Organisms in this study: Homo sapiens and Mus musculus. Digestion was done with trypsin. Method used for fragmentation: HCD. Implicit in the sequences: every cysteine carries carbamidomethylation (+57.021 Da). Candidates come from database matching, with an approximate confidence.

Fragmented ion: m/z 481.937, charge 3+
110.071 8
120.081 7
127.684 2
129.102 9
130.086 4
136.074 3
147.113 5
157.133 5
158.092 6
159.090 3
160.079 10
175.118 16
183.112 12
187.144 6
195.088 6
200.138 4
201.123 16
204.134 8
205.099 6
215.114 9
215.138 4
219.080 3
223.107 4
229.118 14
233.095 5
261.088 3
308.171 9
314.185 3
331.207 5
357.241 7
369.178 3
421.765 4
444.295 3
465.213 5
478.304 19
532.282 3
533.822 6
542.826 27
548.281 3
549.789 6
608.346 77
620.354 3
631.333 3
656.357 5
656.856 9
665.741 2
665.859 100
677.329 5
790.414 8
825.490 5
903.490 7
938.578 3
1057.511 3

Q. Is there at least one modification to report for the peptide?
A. No, nothing to report.

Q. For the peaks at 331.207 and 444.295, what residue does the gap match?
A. The interval measures 113.088 and matches leucine or isoleucine (L/I), residue mass 113.084.

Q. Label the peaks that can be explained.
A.
158.092 y1-17
175.118 y1
201.123 a2
229.118 b2
233.095 int(ME-28)
261.088 int(ME)
314.185 y3-17
331.207 y3
357.241 y6^2
421.765 y7^2
444.295 y4
478.304 y8^2
533.822 y9-18^2
542.826 y9^2
608.346 y10^2
656.856 y11-18^2
665.859 y11^2
825.490 y7-17
938.578 y8-17

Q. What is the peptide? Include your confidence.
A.
#1 LDMEIERILGVR [0.99]